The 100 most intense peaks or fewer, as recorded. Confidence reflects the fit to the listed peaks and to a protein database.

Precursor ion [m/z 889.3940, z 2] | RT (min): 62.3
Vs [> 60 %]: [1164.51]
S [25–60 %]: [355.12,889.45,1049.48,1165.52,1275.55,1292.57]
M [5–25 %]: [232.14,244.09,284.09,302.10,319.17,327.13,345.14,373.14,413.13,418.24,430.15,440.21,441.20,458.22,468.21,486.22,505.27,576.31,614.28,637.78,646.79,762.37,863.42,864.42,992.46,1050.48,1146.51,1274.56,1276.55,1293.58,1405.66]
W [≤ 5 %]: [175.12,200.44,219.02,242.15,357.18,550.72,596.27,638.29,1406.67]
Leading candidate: EGDALQN[Deamidated]GETGEASVSGR
Estimated probability: 0.99
Runners-up: none in contention
Modifications: deamidation on N7 | Intensity explained: 88% | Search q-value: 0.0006 | Residues whose order the peaks leave open: E1-D3, G11-E12
Assignments: 1164.51 (y12), 1292.57 (y13), 355.12 (b4-H2O), 1165.52 (y12 isotope), 1049.48 (y11), 1275.55 (y13-NH3), 373.14 (b4), 863.42 (y9), 319.17 (y3), 1293.58 (y13 isotope), 458.22 (a5), 762.37 (y8), 302.10 (b3), 284.09 (b3-H2O), 468.21 (b5-H2O), 576.31 (y6), 1405.66 (y14), 637.78 (y13-H2O^2), 505.27 (y5), 1276.55 (y13-NH3 isotope), 486.22 (b5), 1146.51 (y12-H2O), 614.28 (b6), 992.46 (y10), 1050.48 (y11 isotope), 345.14 (a4), 418.24 (y4), 1274.56 (y13-H2O), 244.09 (int. QN[Deamidated]), 864.42 (y9 isotope), 646.79 (y13^2), 232.14 (y2), 430.15 (int. QN[Deamidated]GE), 1406.67 (y14 isotope), 638.29 (y13-H2O^2 isotope), 175.12 (y1), 242.15 (int. LQ), 596.27 (b6-H2O), 357.18 (int. LQN[Deamidated])

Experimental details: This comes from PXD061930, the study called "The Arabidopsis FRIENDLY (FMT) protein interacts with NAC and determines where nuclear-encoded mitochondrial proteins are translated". Sample species: Arabidopsis thaliana. The sample: material: seedlings; time: 8 days growth, 6 h biotin labelling; medium: liquid medium; extract: streptavidin-purified biotinylated proteins, on-bead trypsin digest. Digestion of the proteins employed trypsin. Run on Q Exactive Plus.